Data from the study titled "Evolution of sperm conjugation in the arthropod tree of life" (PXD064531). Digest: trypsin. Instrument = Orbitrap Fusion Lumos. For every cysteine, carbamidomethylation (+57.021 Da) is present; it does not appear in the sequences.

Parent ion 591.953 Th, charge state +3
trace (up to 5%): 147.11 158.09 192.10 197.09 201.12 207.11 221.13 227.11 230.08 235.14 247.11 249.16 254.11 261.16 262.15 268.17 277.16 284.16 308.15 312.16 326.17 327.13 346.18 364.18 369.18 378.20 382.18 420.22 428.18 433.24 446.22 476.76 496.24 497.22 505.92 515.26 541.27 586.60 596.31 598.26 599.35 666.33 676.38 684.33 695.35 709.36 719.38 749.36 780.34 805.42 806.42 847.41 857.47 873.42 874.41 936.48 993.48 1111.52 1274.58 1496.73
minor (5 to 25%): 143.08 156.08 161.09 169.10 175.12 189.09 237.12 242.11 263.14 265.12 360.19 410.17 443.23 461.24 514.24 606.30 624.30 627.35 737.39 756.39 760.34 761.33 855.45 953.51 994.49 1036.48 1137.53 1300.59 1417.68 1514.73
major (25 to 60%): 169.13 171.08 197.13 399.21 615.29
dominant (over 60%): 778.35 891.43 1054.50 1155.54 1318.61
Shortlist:
* STAPVYTYLYTDHSR (confidence 0.99)
PTMs: none; Elemental formula: C80H116N20O26; Intensity explained: 82%; Cleavages seen: 12 of 14; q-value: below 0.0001; Measured neutral mass: 1772.837 Da
What each peak is:
158.09 → y1-NH3
161.09 → a2
169.10 → internal-AP
169.13 → internal-PV-CO
171.08 → b2-H2O
175.12 → y1
189.09 → b2
197.13 → internal-PV
235.14 → internal-VY-CO
237.12 → internal-YT-CO
242.11 → b3-H2O
247.11 → internal-YT-H2O
249.16 → internal-YL-CO
262.15 → y2
263.14 → internal-VY
265.12 → internal-YT
268.17 → internal-APV
277.16 → internal-YL
308.15 → y5 2+
346.18 → internal-VYT-H2O
360.19 → internal-PVY
364.18 → internal-VYT
378.20 → internal-TYL
382.18 → y3-NH3
399.21 → y3
410.17 → internal-YTY-H2O
428.18 → internal-YTY
446.22 → y7 2+
461.24 → internal-PVYT
541.27 → internal-YTYL
615.29 → y5
624.30 → internal-PVYTY
737.39 → internal-PVYTYL
749.36 → y12-NH3 2+
760.34 → y6-H2O
778.35 → y6
873.42 → y7-H2O
891.43 → y7
1036.48 → y8-H2O
1054.50 → y8
1137.53 → y9-H2O
1155.54 → y9
1300.59 → y10-H2O
1318.61 → y10
1417.68 → y11
1496.73 → y12-H2O
1514.73 → y12